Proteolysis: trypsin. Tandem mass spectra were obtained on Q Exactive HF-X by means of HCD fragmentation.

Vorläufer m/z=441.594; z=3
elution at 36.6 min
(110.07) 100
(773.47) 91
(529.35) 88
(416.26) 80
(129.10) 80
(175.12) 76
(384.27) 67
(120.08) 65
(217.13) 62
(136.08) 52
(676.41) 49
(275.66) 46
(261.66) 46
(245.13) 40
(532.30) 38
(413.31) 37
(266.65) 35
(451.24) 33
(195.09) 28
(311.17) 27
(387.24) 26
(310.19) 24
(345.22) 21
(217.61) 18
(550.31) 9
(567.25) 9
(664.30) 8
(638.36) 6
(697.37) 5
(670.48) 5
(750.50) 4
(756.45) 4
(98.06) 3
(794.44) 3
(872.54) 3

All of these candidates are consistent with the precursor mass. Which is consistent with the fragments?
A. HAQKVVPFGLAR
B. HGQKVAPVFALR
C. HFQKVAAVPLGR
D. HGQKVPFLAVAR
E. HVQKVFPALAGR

The answer is D, HGQKVPFLAVAR. b and y ions matched to peaks: 2 for A, 9 for B, 2 for C, 13 for D and 2 for E.

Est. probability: 0.99
Fragment matches: 110.07 -> H immonium; 120.08 -> F immonium; 175.12 -> y1; 195.09 -> b2; 217.13 -> int PF-CO; 217.61 -> b4-NH3++; 245.13 -> int PF; 266.65 -> b5-H2O++; 275.66 -> b5++; 345.22 -> y3; 387.24 -> y7++; 416.26 -> y4; 451.24 -> b4; 529.35 -> y5; 532.30 -> b5-H2O; 550.31 -> b5; 676.41 -> y6; 773.47 -> y7; 794.44 -> b7; 872.54 -> y8